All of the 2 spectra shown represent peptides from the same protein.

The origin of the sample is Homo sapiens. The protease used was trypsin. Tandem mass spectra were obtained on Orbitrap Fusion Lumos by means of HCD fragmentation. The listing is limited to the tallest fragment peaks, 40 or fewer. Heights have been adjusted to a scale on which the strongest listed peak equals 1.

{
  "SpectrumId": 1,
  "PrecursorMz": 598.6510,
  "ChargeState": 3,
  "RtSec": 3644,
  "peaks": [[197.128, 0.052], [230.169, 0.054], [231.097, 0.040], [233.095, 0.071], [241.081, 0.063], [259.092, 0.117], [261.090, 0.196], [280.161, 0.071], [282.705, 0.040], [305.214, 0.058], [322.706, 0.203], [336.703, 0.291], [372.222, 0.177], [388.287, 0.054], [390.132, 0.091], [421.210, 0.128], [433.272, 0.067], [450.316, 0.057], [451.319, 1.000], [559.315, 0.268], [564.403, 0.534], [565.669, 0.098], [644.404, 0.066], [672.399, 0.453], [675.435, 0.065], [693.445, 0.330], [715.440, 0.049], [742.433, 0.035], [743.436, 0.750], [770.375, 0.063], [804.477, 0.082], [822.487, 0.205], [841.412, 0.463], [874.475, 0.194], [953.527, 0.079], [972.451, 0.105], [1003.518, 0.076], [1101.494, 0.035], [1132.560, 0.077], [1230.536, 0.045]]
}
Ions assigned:
451.319: y1
564.403: y2
282.705: y2(2+)
693.445: y3
822.487: y4
953.527: y5
433.272: b1
770.375: b4
841.412: b5
972.451: b6
1101.494: b7
1230.536: b8
675.435: y3-H2O
804.477: y4-H2O
559.315: b3-H3PO4
672.399: b4-H3PO4
743.436: b5-H3PO4
874.475: b6-H3PO4
1003.518: b7-H3PO4
1132.560: b8-H3PO4
231.097: EE-CO internal
233.095: ME-CO internal
241.081: EE-H2O internal
259.092: EE internal
261.090: ME internal
390.132: MEE internal
305.214: tag ion
Interpretation: [+304.2071]-QGS[+79.9663]LAMEELK[+304.2071]
P(correct): 0.99

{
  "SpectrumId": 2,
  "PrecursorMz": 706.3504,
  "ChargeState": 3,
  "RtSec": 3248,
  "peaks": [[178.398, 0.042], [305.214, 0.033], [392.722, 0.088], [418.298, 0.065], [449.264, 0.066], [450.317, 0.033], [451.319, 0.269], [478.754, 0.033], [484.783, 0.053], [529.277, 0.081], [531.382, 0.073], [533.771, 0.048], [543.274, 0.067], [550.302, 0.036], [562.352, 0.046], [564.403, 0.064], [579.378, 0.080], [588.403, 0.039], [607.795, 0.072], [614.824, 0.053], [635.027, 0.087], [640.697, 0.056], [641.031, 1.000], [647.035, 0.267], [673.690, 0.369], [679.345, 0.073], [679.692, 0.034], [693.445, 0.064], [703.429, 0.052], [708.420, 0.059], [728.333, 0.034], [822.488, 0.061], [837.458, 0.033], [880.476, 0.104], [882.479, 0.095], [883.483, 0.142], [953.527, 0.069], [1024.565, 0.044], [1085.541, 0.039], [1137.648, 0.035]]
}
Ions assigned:
451.319: y1
564.403: y2
693.445: y3
822.488: y4
953.527: y5
1024.565: y6
1137.648: y7
533.771: b7-H3PO4(2+)
728.333: b10-H3PO4(2+)
673.690: precursor-H3PO4(3+)
305.214: tag ion
Interpretation: [+304.2071]-S[+79.9663]RQGS[+79.9663]LAMEELK[+304.2071]
P(correct): 0.99

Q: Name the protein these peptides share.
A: Leukosialin (SPN, P16150).

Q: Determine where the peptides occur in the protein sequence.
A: SRQGSLAMEELK (351-362), QGSLAMEELK (353-362).

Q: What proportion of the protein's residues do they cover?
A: Sequence coverage: 12/400 residues, 3%.